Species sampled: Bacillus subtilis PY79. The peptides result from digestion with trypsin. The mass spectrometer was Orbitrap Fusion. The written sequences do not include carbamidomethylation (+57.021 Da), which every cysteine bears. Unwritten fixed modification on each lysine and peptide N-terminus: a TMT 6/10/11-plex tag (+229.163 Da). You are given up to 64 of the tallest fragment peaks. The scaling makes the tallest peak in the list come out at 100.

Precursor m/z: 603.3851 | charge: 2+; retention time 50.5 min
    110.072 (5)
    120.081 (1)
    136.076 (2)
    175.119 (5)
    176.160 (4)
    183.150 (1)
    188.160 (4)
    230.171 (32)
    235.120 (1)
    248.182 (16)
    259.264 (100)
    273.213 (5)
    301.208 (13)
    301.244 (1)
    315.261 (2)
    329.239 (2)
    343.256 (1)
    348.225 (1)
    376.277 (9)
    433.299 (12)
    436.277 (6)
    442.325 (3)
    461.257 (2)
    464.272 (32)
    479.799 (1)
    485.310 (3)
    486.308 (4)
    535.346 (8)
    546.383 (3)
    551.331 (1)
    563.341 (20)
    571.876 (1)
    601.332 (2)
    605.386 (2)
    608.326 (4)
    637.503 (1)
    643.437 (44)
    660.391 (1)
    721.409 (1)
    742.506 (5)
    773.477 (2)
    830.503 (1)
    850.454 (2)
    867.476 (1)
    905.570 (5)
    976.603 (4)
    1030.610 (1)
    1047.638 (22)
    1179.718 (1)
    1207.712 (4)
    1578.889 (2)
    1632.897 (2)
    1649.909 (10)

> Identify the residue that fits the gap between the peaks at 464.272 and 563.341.
Difference 99.069, in line with valine (V) (residue mass 99.068).

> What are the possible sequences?
AYVPIGK (prob. 99%)

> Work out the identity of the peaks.
643.437 y4; 230.171 intact tag; 464.272 b2; 563.341 b3; 301.208 b1; 433.299 y2; 376.277 y1; 535.346 a3; 436.277 a2; 273.213 a1; 905.570 y6; 742.506 y5; 546.383 y3; 136.076 imm Y; 773.477 b5; 660.391 b4; 830.503 b6

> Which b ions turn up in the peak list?
b1, b2, b3, b4, b5 and b6.

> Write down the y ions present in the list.
y1, y2, y3, y4, y5 and y6.

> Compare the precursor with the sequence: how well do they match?
Theoretical m/z 603.3865; mass error -2.4 ppm.